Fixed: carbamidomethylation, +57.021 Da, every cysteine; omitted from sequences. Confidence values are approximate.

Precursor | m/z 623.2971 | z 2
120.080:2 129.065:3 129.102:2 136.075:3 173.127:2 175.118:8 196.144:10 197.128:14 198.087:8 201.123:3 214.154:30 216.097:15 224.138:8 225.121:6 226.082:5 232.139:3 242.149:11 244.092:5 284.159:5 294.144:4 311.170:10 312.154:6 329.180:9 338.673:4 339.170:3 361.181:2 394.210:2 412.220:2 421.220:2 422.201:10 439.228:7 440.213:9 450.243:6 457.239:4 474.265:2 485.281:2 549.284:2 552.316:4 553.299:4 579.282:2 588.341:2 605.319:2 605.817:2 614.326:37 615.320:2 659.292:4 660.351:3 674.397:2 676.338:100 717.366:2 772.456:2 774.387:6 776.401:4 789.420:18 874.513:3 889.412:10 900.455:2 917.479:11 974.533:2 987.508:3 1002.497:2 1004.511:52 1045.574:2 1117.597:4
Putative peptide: ENIDGGWIEGR
Probability correct: 99%
Mods: none
Theoretical neutral mass: 1244.5786 Da
Mass error: +0.9 ppm
Cleavages seen: 8 of 10
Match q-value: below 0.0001
Source protein: Sorting nexin lst-4 (lst-4, Q8I4E2)
Location: 32-42
Fragment matches:
y1	175.118
a2	216.097
b2-18	226.082
y2	232.139
b2	244.092
a3	329.180
y3	361.181
y4-17	457.239
y4	474.265
y6	717.366
y7	774.387
y8	889.412
y9	1002.497

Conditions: The sample is from Caenorhabditis elegans. Sample details: material: embryos; treatment: heat stress (26 °C); extract: GFP-Trap immunoprecipitation. Enzyme: trypsin. The fragmentation method was HCD, and the measurements were made on Orbitrap Exploris 480.